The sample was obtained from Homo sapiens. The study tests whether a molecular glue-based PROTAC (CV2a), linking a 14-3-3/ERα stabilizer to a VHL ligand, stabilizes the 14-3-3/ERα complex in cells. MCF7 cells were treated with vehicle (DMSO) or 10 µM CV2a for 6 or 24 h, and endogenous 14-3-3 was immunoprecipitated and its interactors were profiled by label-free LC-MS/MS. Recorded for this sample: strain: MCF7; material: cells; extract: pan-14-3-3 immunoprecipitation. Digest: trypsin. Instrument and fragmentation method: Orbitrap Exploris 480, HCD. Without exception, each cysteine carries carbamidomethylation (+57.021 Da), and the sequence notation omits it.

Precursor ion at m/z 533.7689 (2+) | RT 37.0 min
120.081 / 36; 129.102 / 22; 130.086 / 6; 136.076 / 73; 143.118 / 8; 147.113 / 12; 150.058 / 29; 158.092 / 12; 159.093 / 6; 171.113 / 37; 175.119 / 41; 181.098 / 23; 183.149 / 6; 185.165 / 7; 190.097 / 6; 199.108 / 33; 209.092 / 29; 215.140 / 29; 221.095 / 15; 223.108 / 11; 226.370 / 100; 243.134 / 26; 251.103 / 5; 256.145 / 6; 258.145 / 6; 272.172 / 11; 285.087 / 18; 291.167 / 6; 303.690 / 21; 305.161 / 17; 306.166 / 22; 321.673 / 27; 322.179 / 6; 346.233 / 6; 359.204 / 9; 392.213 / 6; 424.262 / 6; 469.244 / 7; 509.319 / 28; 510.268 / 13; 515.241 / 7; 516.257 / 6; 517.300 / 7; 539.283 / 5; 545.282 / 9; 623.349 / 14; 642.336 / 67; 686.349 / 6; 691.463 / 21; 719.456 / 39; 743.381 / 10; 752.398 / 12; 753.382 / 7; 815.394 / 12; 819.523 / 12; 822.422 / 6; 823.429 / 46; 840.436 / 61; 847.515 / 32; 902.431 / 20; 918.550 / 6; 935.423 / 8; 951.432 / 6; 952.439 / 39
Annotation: y1 +R = 175.119; y2 +P = 272.172; y3 +S = 359.204; y4 +W = 545.282; y5 +P = 642.336; y5^2 = 321.673; y6 +T = 743.381; y7 +P = 840.436; y8^2 +P = 469.244; y1-NH3 = 158.092; y7-H2O = 822.422; b2-H2O = 209.092; a2 = 199.108; immonium W = 159.093
Candidate: EPPTPWSPR
Confidence: very strong, 99%
Modified residues: none
Chemical formula: C49H71N13O14
Mass error: -1.0 ppm
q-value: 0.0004
Precursor neutral mass: 1065.523 Da
Order not fixed by the main ion series: none